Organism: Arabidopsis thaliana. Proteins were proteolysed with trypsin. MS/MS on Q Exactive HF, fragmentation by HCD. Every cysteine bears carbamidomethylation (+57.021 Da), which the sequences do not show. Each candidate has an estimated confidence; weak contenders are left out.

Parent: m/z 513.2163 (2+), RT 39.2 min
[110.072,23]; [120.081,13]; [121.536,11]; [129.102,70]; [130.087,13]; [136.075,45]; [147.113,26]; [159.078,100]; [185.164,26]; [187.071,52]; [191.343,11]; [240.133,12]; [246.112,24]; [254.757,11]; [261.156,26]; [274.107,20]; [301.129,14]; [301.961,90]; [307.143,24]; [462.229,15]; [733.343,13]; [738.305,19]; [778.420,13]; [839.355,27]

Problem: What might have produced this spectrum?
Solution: DATEM[+15.9949]WEK - 99%

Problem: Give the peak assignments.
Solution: 129.102 -> y1-H2O; 130.087 -> y1-NH3; 147.113 -> y1; 159.078 -> a2; 187.071 -> b2; 462.229 -> y3; 738.305 -> y5; 839.355 -> y6

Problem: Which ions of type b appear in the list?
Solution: b2.